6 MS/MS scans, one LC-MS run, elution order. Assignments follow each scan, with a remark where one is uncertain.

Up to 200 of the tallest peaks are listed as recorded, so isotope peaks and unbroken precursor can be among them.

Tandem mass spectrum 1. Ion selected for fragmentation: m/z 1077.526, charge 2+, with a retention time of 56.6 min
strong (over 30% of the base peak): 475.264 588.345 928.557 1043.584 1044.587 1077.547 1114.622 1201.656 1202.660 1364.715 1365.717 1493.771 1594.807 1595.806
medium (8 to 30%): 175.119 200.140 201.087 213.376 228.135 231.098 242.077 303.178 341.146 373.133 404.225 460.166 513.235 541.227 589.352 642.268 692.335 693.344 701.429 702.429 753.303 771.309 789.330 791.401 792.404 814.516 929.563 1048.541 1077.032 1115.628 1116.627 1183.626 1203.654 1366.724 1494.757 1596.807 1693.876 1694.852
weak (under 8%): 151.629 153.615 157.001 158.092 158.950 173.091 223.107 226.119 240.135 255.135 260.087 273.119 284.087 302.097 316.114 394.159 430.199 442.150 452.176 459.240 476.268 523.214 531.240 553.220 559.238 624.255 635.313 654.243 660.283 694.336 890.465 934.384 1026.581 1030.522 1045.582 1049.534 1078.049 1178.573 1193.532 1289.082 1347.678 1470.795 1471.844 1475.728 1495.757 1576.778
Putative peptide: AEDGSVTEYSAN(deam)NIIIATGAR via the M+1 peak
Match probability: 85%
Close rivals: none in contention
Fragment matches: 175.119 is y1 +R | 303.178 is y3 +GA | 404.225 is y4 +T | 475.264 is y5 +A | 588.345 is y6 +I | 701.429 is y7 +I | 814.516 is y8 +I | 928.557 is y9 +N | 1043.584 is y10 +N(deam) | 1114.622 is y11 +A | 1201.656 is y12 +S | 1364.715 is y13 +Y | 1493.771 is y14 +E | 1594.807 is y15 +T | 1693.876 is y16 +V | 201.087 is b2 +AE | 316.114 is b3 +D | 373.133 is b4 +G | 460.166 is b5 +S | 559.238 is b6 +V | 660.283 is b7 +T | 789.330 is b8 +E | 158.092 is y1-NH3 | 1347.678 is y13-NH3 | 541.227 is b6-H2O | 642.268 is b7-H2O | 771.309 is b8-H2O | 934.384 is b9-H2O | 173.091 is a2 | 531.240 is a6 | 200.140 is internal NI-CO | 228.135 is internal NI | 231.098 is internal TE | 242.077 is internal DGS-H2O | 260.087 is internal DGS | 284.087 is internal EDG-H2O | 302.097 is internal EDG | 394.159 is internal TEY | 476.268 is y5 iso1 | 589.352 is y6 iso1 | 702.429 is y7 iso1 | 929.563 is y9 iso1 | 1044.587 is y10 iso1 | 1045.582 is y10 iso2 | 1115.628 is y11 iso1 | 1116.627 is y11 iso2 | 1202.660 is y12 iso1 | 1203.654 is y12 iso2 | 1365.717 is y13 iso1 | 1366.724 is y13 iso2 | 1595.806 is y15 iso1 | 1596.807 is y15 iso2

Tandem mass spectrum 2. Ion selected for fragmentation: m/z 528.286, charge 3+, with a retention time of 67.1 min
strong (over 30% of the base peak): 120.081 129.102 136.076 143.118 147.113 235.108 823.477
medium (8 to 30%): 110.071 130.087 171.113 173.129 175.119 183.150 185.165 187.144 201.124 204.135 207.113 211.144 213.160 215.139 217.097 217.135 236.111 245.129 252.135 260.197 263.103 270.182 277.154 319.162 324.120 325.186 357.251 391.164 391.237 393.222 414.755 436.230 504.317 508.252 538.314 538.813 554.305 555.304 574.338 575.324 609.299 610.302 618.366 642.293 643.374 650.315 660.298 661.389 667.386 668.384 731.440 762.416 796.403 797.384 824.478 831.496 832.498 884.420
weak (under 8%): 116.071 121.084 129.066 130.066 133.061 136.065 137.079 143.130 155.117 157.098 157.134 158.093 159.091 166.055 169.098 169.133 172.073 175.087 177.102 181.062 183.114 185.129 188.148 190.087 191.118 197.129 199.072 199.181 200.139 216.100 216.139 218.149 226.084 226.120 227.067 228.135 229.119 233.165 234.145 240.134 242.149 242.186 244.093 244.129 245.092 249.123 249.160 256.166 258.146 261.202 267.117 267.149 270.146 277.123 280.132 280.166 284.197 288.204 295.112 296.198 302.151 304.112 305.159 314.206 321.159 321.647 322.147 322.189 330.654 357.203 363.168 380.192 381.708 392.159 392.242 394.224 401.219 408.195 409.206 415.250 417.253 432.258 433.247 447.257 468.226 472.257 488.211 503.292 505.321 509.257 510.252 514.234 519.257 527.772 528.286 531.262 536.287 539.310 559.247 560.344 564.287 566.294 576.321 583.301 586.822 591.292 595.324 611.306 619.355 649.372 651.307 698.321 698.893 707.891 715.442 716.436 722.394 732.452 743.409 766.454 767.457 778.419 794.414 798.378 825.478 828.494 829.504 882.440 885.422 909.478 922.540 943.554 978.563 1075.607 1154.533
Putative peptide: FDQPATVGVIYMLK via the M+1 peak
Match probability: 99%
Close rivals: none in contention
Fragment matches: 147.113 is y1 +K | 260.197 is y2 +L | 391.237 is y3 +M | 554.305 is y4 +Y | 667.386 is y5 +I | 766.454 is y6 +V | 823.477 is y7 +G | 922.540 is y8 +V | 263.103 is b2 +FD | 391.164 is b3 +Q | 488.211 is b4 +P | 559.247 is b5 +A | 660.298 is b6 +T | 129.102 is y1-H2O | 130.087 is y1-NH3 | 242.186 is y2-H2O | 536.287 is y4-H2O | 503.292 is y9-H2O(2+) | 245.092 is b2-H2O | 642.293 is b6-H2O | 798.378 is b8-H2O | 235.108 is a2 | 363.168 is a3 | 240.134 is internal TVG-H2O | 252.135 is internal PAT-H2O | 256.166 is internal VGV | 258.146 is internal TVG | 270.146 is internal PAT | 270.182 is internal GVI | 408.195 is internal IYM | 433.247 is internal GVIY | 120.081 is immonium F | 136.076 is immonium Y | 121.084 is immonium F iso1 | 137.079 is immonium Y iso1 | 236.111 is a2 iso1 | 261.202 is y2 iso1 | 392.242 is y3 iso1 | 555.304 is y4 iso1 | 668.384 is y5 iso1 | 767.457 is y6 iso1 | 824.478 is y7 iso1 | 825.478 is y7 iso2

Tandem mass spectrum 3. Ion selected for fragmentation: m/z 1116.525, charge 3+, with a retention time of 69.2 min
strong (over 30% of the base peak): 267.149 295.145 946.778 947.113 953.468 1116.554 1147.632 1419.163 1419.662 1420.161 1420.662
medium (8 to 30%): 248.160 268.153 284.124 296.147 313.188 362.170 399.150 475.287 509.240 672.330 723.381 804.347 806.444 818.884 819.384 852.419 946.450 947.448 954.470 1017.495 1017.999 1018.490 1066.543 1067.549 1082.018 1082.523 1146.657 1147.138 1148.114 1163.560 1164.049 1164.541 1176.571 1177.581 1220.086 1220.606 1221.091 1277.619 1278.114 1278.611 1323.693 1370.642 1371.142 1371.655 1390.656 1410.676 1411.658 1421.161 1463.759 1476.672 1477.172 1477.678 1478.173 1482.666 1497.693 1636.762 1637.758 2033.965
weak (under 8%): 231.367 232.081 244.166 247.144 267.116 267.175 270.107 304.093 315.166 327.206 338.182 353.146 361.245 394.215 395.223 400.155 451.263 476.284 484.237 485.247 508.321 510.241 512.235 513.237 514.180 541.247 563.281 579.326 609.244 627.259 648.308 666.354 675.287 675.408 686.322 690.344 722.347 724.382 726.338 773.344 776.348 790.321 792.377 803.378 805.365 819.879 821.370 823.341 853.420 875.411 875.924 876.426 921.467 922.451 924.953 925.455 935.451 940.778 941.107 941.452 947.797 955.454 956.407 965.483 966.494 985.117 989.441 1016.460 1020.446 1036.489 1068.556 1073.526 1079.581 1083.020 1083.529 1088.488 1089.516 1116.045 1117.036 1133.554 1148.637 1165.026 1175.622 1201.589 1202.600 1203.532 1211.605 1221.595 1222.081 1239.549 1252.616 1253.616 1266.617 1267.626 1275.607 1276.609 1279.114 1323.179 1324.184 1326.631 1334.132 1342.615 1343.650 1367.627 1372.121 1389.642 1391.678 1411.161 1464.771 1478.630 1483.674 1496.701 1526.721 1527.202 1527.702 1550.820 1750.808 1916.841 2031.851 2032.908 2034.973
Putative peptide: FFVDPGEDIYEGQVIGENSRGDDMTVNITK via the M+2 peak
Match probability: 99%
Close rivals: none in contention
Fragment matches: 248.160 is y2 +TK | 361.245 is y3 +I | 475.287 is y4 +N | 675.408 is y6 +TV | 806.444 is y7 +M | 921.467 is y8 +D | 1036.489 is y9 +D | 1636.762 is y15 | 818.884 is y15(2+) | 875.411 is y16(2+) +I | 924.953 is y17(2+) +V | 2033.965 is y19 +GQ | 1017.495 is y19(2+) | 1082.018 is y20(2+) +E | 1163.560 is y21(2+) +Y | 1220.086 is y22(2+) +I | 1277.619 is y23(2+) +D | 1370.642 is y25(2+) +GE | 1419.163 is y26(2+) +P | 1476.672 is y27(2+) +D | 295.145 is b2 +FF | 394.215 is b3 +V | 509.240 is b4 +D | 1073.526 is y20-NH3(2+) | 1410.676 is y26-NH3(2+) | 267.149 is a2 | 247.144 is internal FV | 270.107 is internal DPG | 284.124 is internal PGE | 315.166 is internal TVN | 362.170 is internal FVD | 399.150 is internal DPGE | 512.235 is internal PGEDI | 268.153 is a2 iso1 | 296.147 is b2 iso1 | 400.155 is internal DPGE iso1 | 510.241 is b4 iso1 | 513.237 is internal PGEDI iso1 | 819.384 is y15(2+) iso1 | 819.879 is y15(2+) iso2 | 925.455 is y17(2+) iso1 | 1017.999 is y19(2+) iso1 | 1082.523 is y20(2+) iso1 | 1083.020 is y20(2+) iso2 | 1083.529 is y20(2+) iso3 | 1278.114 is y23(2+) iso1 | 1278.611 is y23(2+) iso2 | 1279.114 is y23(2+) iso3 | 1371.142 is y25(2+) iso1 | 1371.655 is y25(2+) iso2 | 1419.662 is y26(2+) iso1 | 1420.161 is y26(2+) iso2 | 1420.662 is y26(2+) iso3 | 1477.172 is y27(2+) iso1 | 1477.678 is y27(2+) iso2 | 1478.173 is y27(2+) iso3 | 1637.758 is y15 iso1 | 2034.973 is y19 iso1

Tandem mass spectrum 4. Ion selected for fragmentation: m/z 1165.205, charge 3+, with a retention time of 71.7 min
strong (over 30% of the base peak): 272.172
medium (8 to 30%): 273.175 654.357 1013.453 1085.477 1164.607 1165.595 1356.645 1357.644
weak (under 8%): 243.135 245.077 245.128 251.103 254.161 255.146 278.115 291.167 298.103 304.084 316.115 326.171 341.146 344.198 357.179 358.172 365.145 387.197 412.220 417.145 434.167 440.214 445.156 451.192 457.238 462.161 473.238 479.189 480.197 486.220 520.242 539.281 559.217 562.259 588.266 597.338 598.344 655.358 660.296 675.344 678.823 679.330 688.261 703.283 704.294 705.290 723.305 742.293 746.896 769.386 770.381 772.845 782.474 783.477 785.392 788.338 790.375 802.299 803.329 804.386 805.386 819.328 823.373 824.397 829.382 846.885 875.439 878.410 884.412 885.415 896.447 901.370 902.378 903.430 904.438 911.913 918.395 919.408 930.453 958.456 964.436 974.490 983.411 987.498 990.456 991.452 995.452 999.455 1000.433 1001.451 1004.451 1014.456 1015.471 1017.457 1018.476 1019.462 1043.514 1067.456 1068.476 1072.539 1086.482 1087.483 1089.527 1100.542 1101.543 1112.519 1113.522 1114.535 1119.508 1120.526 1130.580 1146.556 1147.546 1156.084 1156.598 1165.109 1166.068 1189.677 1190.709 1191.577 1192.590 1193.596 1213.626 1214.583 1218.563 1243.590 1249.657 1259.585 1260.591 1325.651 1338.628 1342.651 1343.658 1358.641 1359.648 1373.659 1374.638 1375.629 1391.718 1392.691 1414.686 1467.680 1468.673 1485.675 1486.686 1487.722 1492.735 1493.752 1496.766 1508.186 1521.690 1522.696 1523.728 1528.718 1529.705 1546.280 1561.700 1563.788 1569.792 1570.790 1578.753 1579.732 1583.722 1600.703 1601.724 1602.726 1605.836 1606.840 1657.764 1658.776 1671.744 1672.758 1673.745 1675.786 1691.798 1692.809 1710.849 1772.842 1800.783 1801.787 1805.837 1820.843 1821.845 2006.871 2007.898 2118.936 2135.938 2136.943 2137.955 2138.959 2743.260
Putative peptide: SYNNPENVVKNDFGLEADEPFVEDDGPLDPR via the M+2 peak
Match probability: 99%
Close rivals: none in contention
Fragment matches: 272.172 is y2 +PR | 387.197 is y3 +D | 597.338 is y5 +PL | 654.357 is y6 +G | 769.386 is y7 +D | 884.412 is y8 +D | 1013.453 is y9 +E | 1112.519 is y10 +V | 1356.645 is y12 +PF | 678.823 is y12(2+) | 1485.675 is y13 +E | 1600.703 is y14 +D | 1671.744 is y15 +A | 1800.783 is y16 +E | 251.103 is b2 +SY | 365.145 is b3 +N | 479.189 is b4 +N | 705.290 is b6 +PE | 819.328 is b7 +N | 918.395 is b8 +V | 1017.457 is b9 +V | 1259.585 is b11 +KN | 1374.638 is b12 +D | 1521.690 is b13 +F | 1691.798 is b15 +GL | 1820.843 is b16 +E | 2135.938 is b19 +ADE | 1068.476 is b19(2+) | 254.161 is y2-H2O | 255.146 is y2-NH3 | 995.452 is y9-H2O | 1338.628 is y12-H2O | 1467.680 is y13-H2O | 462.161 is b4-NH3 | 559.217 is b5-NH3 | 688.261 is b6-NH3 | 802.299 is b7-NH3 | 901.370 is b8-NH3 | 999.455 is b9-H2O | 1000.433 is b9-NH3 | 1561.700 is b14-NH3 | 2118.936 is b19-NH3 | 451.192 is a4 | 243.135 is internal LE | 245.077 is internal DE | 245.128 is internal PF | 278.115 is internal YN | 298.103 is internal EAD-H2O | 316.115 is internal EAD | 326.171 is internal PLD | 341.146 is internal NPE | 344.198 is internal PFV | 358.172 is internal KND | 434.167 is internal NDFG | 440.214 is internal PENV | 445.156 is internal EADE | 457.238 is internal VKND | 473.238 is internal EPFV | 539.281 is internal PENVV | 588.266 is internal PFVED | 273.175 is y2 iso1 | 480.197 is b4 iso1 | 598.344 is y5 iso1 | 655.358 is y6 iso1 | 679.330 is y12(2+) iso1 | 885.415 is y8 iso1 | 902.378 is b8-NH3 iso1 | 1014.456 is y9 iso1 | 1113.522 is y10 iso1 | 1260.591 is b11 iso1 | 1357.644 is y12 iso1 | 1358.641 is y12 iso2 | 1359.648 is y12 iso3 | 1468.673 is y13-H2O iso1 | 1486.686 is y13 iso1 | 1522.696 is b13 iso1 | 1672.758 is y15 iso1 | 1692.809 is b15 iso1 | 1801.787 is y16 iso1 | 1821.845 is b16 iso1 | 2136.943 is b19 iso1 | 2137.955 is b19 iso2 | 2138.959 is b19 iso3

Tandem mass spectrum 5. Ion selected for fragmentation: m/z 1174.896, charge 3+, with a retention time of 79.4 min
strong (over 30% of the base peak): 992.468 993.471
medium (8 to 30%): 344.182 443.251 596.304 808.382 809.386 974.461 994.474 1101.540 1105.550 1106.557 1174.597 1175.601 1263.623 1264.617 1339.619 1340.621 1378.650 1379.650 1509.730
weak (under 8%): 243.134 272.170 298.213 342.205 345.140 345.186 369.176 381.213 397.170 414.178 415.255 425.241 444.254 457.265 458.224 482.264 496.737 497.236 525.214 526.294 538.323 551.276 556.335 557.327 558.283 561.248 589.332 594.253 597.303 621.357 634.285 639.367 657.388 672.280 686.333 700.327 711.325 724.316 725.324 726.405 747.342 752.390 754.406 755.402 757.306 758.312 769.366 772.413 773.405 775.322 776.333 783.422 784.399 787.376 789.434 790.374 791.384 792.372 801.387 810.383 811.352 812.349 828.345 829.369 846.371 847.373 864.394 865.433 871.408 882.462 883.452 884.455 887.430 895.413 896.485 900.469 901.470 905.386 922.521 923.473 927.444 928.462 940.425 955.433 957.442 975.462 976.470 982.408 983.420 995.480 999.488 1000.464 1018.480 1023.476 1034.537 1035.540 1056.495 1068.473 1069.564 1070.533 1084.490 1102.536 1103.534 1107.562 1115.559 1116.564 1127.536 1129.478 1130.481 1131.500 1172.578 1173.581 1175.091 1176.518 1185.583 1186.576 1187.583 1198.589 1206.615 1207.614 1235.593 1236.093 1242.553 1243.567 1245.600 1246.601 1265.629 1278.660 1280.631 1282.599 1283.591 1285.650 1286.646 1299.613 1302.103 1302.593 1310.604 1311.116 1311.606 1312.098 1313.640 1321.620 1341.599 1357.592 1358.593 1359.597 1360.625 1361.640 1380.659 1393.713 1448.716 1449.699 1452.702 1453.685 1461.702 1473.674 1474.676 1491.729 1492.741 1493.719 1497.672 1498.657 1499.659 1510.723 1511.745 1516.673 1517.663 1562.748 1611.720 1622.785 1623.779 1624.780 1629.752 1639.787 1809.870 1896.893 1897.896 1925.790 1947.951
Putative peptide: TIEVLTDQPGMQFYSGNFLDGTLPSPDGGTYAK via the M+3 peak
Match probability: 85%
Close rivals: TIEVLTDQPGMQFYSGN(deam)FLDGTLPSPDGGTYAK via the M+2 peak [10%]
Deamidation and a 13C precursor both add about 1 Da.
Fragment matches for the first candidate: 381.213 is y3 +YAK | 482.264 is y4 +T | 596.304 is y6 +GG | 711.325 is y7 +D | 808.382 is y8 +P | 895.413 is y9 +S | 992.468 is y10 +P | 496.737 is y10(2+) | 1105.550 is y11 +L | 1206.615 is y12 +T | 1263.623 is y13 +G | 1378.650 is y14 +D | 1491.729 is y15 +L | 1809.870 is y18 +GNF | 1896.893 is y19 +S | 1310.604 is y25(2+) | 344.182 is b3 +TIE | 443.251 is b4 +V | 556.335 is b5 +L | 657.388 is b6 +T | 772.413 is b7 +D | 900.469 is b8 +Q | 1185.583 is b11 +PGM | 1313.640 is b12 +Q | 790.374 is y8-H2O | 974.461 is y10-H2O | 1245.600 is y13-H2O | 1246.601 is y13-NH3 | 1360.625 is y14-H2O | 1361.640 is y14-NH3 | 940.425 is y19-NH3(2+) | 1302.103 is y25-NH3(2+) | 1473.674 is y28-H2O(2+) | 425.241 is b4-H2O | 538.323 is b5-H2O | 639.367 is b6-H2O | 754.406 is b7-H2O | 882.462 is b8-H2O | 883.452 is b8-NH3 | 415.255 is a4 | 1285.650 is a12 | 243.134 is internal IE | 342.205 is internal IEV | 345.140 is internal TDQ | 397.170 is internal PSPD | 414.178 is internal QPGM | 458.224 is internal LTDQ | 561.248 is internal PGMQF | 724.316 is internal PGMQFY | 345.186 is b3 iso1 | 444.254 is b4 iso1 | 497.236 is y10(2+) iso1 | 597.303 is y6 iso1 | 725.324 is internal PGMQFY iso1 | 791.384 is y8-H2O iso1 | 809.386 is y8 iso1 | 810.383 is y8 iso2 | 884.455 is b8-NH3 iso1 | 901.470 is b8 iso1 | 975.462 is y10-H2O iso1 | 976.470 is y10-H2O iso2 | 993.471 is y10 iso1 | 994.474 is y10 iso2 | 995.480 is y10 iso3 | 1106.557 is y11 iso1 | 1107.562 is y11 iso2 | 1186.576 is b11 iso1 | 1187.583 is b11 iso2 | 1207.614 is y12 iso1 | 1264.617 is y13 iso1 | 1265.629 is y13 iso2 | 1286.646 is a12 iso1 | 1302.593 is y25-NH3(2+) iso1 | 1311.116 is y25(2+) iso1 | 1311.606 is y25(2+) iso2 | 1312.098 is y25(2+) iso3 | 1379.650 is y14 iso1 | 1380.659 is y14 iso2 | 1492.741 is y15 iso1 | 1897.896 is y19 iso1

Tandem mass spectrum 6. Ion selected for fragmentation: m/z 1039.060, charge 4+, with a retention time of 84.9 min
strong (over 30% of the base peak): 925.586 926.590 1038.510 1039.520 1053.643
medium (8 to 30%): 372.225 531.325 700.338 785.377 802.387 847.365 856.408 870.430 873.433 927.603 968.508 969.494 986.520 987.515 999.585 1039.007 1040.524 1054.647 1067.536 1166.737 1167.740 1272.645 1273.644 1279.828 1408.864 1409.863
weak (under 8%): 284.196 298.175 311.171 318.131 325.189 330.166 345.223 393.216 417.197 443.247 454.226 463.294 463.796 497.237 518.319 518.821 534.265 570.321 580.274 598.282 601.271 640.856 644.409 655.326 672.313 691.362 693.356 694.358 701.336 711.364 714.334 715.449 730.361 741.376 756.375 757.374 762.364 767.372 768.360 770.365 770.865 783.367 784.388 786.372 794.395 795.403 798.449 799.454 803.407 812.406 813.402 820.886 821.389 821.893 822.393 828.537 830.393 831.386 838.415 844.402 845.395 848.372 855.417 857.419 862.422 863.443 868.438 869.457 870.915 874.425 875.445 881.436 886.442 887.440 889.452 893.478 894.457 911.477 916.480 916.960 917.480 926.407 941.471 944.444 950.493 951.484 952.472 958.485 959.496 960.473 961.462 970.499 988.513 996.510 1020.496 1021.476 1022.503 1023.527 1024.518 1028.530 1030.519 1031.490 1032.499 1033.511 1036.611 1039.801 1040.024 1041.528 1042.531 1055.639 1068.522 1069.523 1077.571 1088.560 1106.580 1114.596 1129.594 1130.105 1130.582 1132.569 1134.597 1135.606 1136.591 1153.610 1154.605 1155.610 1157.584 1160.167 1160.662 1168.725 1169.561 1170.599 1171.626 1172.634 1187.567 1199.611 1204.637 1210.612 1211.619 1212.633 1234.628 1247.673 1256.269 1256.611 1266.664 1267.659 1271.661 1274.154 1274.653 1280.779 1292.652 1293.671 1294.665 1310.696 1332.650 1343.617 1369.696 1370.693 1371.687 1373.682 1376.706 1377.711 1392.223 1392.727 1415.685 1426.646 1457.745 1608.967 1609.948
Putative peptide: TTDVTGNIALPSGVEM(ox)VMPGDNLTITVELIQPIALSVGLR via the M+2 peak
Match probability: 45%
Close rivals: TTDVTGNIALPSGVEMVM(ox)PGDNLTITVELIQPIALSVGLR via the M+2 peak [45%]
Localization is not certain.
Fragment matches for the first candidate: 345.223 is y3 +GLR | 531.325 is y5 +SV | 644.409 is y6 +L | 715.449 is y7 +A | 828.537 is y8 +I | 925.586 is y9 +P | 463.294 is y9(2+) | 1053.643 is y10 +Q | 1166.737 is y11 +I | 1279.828 is y12 +L | 1408.864 is y13 +E | 1608.967 is y15 +TV | 1160.167 is y22(2+) | 318.131 is b3 +TTD | 417.197 is b4 +V | 802.387 is b8 | 873.433 is b9 +A | 986.520 is b10 +L | 1170.599 is b12 +PS | 1036.611 is y10-NH3 | 518.319 is y10-H2O(2+) | 784.388 is b8-H2O | 785.377 is b8-NH3 | 855.417 is b9-H2O | 856.408 is b9-NH3 | 968.508 is b10-H2O | 969.494 is b10-NH3 | 1210.612 is b13-NH3 | 298.175 is internal LPS | 330.166 is internal TVE | 443.247 is internal ITVE | 497.237 is internal PGDNL | 598.282 is internal PGDNLT | 463.796 is y9(2+) iso1 | 518.821 is y10-H2O(2+) iso1 | 857.419 is b9-NH3 iso1 | 926.590 is y9 iso1 | 970.499 is b10-NH3 iso1 | 987.515 is b10 iso1 | 988.513 is b10 iso2 | 1054.647 is y10 iso1 | 1160.662 is y22(2+) iso1 | 1167.740 is y11 iso1 | 1211.619 is b13-NH3 iso1 | 1409.863 is y13 iso1

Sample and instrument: The analysed material came from Maribacter sp. MAR_2009_72. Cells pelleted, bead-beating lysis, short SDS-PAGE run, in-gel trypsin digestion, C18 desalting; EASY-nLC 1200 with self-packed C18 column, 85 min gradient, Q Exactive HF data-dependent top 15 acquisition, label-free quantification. Recorded for this sample: strain: MAR_2009_72 (DSM 29384); material: cells; medium: HaHa_100V with 0.3 g/L casamino acids; treatment: galactose; dose: 2 g/L; time: harvest at OD600 0.25. enzyme=trypsin. Instrument: Q Exactive HF, HCD.